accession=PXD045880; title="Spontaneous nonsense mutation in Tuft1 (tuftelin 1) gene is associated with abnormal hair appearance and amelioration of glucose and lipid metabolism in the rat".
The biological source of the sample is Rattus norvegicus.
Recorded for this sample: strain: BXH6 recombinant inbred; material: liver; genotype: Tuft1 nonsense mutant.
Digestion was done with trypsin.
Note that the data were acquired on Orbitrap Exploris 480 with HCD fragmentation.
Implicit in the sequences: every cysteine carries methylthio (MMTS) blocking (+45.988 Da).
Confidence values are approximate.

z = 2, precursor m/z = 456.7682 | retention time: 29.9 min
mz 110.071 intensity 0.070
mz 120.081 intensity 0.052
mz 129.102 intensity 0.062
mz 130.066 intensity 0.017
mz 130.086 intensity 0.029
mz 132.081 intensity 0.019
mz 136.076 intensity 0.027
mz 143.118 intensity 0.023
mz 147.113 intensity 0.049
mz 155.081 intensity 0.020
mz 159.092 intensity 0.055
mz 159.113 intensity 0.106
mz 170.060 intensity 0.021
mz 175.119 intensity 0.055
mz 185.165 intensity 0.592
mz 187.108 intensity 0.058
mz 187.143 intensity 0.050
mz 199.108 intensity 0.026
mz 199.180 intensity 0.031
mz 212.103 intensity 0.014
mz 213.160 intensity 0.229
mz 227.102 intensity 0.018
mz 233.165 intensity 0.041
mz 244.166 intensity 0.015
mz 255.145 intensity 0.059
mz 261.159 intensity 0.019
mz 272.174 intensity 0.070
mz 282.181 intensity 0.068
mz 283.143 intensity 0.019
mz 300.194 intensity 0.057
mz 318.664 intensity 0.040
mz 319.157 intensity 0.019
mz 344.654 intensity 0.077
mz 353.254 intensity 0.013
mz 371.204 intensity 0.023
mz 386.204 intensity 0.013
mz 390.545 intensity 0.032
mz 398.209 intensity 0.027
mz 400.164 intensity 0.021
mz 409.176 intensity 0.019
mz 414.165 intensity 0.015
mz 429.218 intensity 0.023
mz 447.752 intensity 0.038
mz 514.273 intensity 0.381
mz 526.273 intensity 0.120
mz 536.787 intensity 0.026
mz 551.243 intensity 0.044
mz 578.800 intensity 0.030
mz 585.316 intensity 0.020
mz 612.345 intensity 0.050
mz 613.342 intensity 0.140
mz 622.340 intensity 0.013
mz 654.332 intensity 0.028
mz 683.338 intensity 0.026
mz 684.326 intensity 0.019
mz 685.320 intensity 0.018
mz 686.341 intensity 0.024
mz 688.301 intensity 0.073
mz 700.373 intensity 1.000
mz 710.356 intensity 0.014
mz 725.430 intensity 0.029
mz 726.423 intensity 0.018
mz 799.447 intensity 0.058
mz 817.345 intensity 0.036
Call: LVSVGGQPR
Probability correct: 0.99
Runners-up: none found
PTMs: none; Chemical formula: C39H69N13O12; Calculated mass: 911.5189 Da; Matched intensity: 64%; Bonds covered: 6 of 8; Neutral mass: 911.522 Da
Peaks accounted for:
* 175.12 = y1
* 272.17 = y2
* 514.27 = y5
* 613.34 = y6
* 700.37 = y7
* 799.45 = y8
* 213.16 = b2
* 300.19 = b3
* 255.15 = y2-NH3
* 282.18 = b3-H2O
* 185.17 = a2
* 159.11 = internal-VS-CO
* 187.11 = internal-VS